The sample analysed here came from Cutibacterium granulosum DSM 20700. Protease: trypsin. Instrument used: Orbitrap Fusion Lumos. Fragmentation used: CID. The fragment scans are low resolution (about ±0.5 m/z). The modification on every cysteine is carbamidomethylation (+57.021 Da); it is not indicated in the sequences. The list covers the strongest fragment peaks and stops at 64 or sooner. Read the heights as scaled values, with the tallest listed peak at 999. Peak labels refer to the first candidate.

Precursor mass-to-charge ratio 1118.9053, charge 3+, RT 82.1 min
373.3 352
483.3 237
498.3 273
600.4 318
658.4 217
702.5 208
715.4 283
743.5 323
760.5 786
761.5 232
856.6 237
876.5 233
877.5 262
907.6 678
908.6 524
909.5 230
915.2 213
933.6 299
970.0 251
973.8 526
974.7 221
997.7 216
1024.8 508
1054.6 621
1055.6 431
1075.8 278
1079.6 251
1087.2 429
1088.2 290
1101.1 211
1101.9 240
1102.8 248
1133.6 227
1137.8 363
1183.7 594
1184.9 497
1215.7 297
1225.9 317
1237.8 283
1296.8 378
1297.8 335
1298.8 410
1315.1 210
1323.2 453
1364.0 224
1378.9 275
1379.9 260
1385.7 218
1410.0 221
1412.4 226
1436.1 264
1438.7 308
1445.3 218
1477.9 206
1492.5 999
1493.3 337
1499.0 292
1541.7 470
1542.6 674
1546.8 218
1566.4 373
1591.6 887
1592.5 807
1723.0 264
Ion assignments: 373.3: y_3, 600.4: y_5, 658.4: b_7, 743.5: y_6-NH3, 760.5: y_6, 761.5: y_6 iso1, 876.5: b_9, 907.6: y_7, 973.8: b_19++, 997.7: y_17++, 1054.6: y_8, 1055.6: y_8 iso1, 1102.8: y_19-H2O++, 1133.6: b_11, 1183.7: y_9, 1184.9: y_9 iso1, 1215.7: b_23-H2O++, 1296.8: y_10, 1297.8: y_10 iso1, 1410.0: y_11, 1477.9: y_26++, 1541.7: b_28++, 1546.8: b_15
ID: GVLMGEAAFQEDLNATGQLLLEFFCNLVVR [0.99]
Elemental formula: C150H236N38O45S2; Theoretical neutral mass: 3353.6788 Da; Mass error: +4.5 ppm; Share of listed intensity explained: 38%; Species: Cutibacterium granulosum; Neutral mass: 3353.694 Da; Order taken from the database: G1-M4, G5-A7, A8-F9, Q10-E11, D12-L13, N14-A15, T16-L19, N26-L27, V29-R30